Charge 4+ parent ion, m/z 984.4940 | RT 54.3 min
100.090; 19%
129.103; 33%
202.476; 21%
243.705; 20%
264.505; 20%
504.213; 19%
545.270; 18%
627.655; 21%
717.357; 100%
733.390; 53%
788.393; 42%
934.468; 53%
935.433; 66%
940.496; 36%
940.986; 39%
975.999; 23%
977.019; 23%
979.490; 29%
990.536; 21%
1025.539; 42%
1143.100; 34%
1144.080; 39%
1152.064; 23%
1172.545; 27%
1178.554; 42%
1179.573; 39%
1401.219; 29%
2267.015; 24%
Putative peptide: VAKEQGHEVNIFLLDDAVAYAMTGLAGSVM[+15.9949]APTGDTAR (60%)
Observed mass: 3933.947 Da
Fragment annotation: y7 at 717.357; y9 at 935.433; y12 at 1178.554; y8 at 788.393; b19++ at 1025.539

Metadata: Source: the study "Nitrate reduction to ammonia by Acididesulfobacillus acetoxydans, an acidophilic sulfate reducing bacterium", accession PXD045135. The biological source of the sample is Acididesulfobacillus acetoxydans. Recorded for this sample: strain: DSM 29876; material: cells; medium: anoxic basal medium with glycerol and yeast extract; time: mid-exponential phase; treatment: nitrate as electron acceptor (20 mM nitrate). Protease used: trypsin. MS/MS on Orbitrap Exploris 480, fragmentation by HCD.